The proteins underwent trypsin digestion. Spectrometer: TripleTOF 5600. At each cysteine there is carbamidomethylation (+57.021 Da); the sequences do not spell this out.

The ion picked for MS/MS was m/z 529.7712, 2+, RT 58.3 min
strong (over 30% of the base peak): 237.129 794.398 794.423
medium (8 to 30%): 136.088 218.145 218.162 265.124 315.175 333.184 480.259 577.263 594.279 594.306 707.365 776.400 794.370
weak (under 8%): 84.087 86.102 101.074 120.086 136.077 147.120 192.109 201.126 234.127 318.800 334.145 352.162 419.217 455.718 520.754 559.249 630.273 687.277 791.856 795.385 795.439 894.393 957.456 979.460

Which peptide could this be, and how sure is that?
{"TYSLNFDAK": "very high"}

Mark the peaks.
136.077: Imm-Y
201.126: y2-17
218.145: y2
237.129: a2
265.124: b2
315.175: y3-18
333.184: y3
334.145: b3-18
352.162: b3
480.259: y4
520.754: parent-18(2+)
577.263: y5-17
594.279: y5
707.365: y6
776.400: y7-18
794.398: y7
894.393: b8-18
957.456: y8

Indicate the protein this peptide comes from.
Apolipophorin (APLP_1, A0A6A4WKX6), residues 3249 to 3257.